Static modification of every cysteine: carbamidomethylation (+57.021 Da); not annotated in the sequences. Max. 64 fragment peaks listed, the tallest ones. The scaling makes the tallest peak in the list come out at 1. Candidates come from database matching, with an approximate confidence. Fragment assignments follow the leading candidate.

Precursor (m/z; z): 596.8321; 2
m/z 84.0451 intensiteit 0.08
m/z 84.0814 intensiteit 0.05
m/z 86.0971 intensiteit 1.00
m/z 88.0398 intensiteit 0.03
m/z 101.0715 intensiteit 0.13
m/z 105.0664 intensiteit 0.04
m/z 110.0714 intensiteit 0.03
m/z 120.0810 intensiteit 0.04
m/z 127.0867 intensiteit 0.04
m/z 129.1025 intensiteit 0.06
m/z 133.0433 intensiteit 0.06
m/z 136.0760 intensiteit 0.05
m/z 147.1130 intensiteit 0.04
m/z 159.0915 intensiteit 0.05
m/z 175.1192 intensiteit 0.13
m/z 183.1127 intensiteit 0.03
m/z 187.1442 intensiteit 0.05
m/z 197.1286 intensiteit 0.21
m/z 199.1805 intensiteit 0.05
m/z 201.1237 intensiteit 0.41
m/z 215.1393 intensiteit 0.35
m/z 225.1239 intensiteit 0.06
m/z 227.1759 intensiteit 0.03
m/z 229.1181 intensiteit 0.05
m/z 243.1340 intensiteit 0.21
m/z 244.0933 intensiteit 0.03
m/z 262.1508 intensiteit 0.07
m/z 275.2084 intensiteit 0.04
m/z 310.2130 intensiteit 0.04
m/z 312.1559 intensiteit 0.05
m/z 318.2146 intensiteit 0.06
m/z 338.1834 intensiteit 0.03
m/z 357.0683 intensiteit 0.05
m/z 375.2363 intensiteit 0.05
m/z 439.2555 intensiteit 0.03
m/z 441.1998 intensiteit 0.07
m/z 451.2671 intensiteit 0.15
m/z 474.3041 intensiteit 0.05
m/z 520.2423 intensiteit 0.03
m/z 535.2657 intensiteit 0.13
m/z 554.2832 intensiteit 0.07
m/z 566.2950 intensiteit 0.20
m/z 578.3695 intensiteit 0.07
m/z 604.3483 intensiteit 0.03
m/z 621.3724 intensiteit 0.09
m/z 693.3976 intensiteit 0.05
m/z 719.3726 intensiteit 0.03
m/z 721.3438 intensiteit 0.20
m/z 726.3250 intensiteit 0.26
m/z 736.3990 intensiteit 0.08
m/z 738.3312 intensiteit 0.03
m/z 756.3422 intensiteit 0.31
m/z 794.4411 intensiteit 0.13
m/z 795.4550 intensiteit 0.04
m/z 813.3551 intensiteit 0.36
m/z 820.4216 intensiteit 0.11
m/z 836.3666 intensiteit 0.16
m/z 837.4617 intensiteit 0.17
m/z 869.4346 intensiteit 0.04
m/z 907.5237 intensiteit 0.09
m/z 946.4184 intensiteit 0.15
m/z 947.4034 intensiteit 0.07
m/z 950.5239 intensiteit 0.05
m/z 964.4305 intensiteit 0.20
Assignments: Imm-E-H2O = 84.0451, Imm-K-NH3 = 84.0814, Imm-L/I = 86.0971, Imm-D = 88.0398, Imm-F = 120.0810, y1-H2O = 129.1025, y1 = 147.1130, a2 = 215.1393, b2-H2O = 225.1239, b2 = 243.1340, y2 = 318.2146, b4-H2O = 439.2555, y4 = 474.3041, b5-H2O = 554.2832, y5-NH3 = 604.3483, y5 = 621.3724, y6 = 736.3990, y7-NH3 = 820.4216, y8 = 950.5239
Ranked matches:
1. ELITDFGVK[Carbamyl]K (0.90)
PTMs: carbamylation on K9 | Precursor error: -0.2 ppm | Matched intensity: 35% | Bonds covered: 6 of 9 | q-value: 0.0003 | Precursor neutral mass: 1191.650 Da | Order taken from the database: E1-L2, I3-T4, G7-V8

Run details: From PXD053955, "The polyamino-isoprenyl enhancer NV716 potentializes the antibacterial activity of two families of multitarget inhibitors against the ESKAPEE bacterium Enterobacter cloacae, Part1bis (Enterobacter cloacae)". Source species: Enterobacter cloacae. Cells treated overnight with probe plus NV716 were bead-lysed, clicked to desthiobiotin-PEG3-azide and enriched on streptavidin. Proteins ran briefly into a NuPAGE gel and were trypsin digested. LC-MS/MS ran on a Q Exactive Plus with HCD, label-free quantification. Conditions of this sample: strain: ATCC 23355; material: cell lysate; extract: streptavidin enrichment of click-labelled proteins. Digestion protease: trypsin. Measurements were performed with Q Exactive Plus as the instrument. Fragment m/z values are singly charged equivalents where a charge could be assigned, and as recorded otherwise.